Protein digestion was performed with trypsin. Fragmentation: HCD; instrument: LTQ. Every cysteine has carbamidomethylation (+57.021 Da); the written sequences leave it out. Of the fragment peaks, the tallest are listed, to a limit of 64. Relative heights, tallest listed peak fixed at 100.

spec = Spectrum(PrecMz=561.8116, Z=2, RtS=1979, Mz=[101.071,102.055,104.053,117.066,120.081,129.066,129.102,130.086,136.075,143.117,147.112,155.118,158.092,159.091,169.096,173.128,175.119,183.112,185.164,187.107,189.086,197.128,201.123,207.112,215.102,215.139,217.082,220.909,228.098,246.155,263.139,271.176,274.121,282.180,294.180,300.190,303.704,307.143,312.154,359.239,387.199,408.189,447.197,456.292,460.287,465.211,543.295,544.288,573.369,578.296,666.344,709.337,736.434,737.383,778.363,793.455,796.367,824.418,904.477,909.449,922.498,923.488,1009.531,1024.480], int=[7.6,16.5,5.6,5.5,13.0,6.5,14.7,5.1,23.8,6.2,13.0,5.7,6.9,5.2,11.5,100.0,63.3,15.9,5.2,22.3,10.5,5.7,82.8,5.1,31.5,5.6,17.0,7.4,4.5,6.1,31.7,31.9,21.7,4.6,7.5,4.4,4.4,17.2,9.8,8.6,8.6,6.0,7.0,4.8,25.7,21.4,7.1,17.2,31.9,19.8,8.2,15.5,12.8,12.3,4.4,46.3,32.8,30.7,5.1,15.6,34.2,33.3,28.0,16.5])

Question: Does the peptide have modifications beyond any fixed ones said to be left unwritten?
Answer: No reportable modification.

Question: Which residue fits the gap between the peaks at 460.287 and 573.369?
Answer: The residue matching the gap of 113.082 is leucine or isoleucine (L/I), residue mass 113.084.

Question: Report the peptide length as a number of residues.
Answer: Number of residues: 10.

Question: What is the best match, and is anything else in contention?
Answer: LSEGYLTLAR (prob. 0.99)

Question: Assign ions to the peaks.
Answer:
E immonium	102.055
Y immonium	136.075
y1-17	158.092
a2	173.128
y1	175.119
b2-18	183.112
int(SE-28)	189.086
int(LT-18)	197.128
b2	201.123
int(LT)	215.139
int(SE)	217.082
y2	246.155
b3-18	312.154
y3	359.239
y4	460.287
y5	573.369
y6	736.434
y7	793.455
y8	922.498
y9	1009.531
Probably co-isolated: VDLSMLGTCK (2+), giving y1 147.112, b2 215.102, y2 307.143, y3 408.189, y4 465.211, y5 578.296, y6 709.337, y7 796.367, y8 909.449, y9 1024.480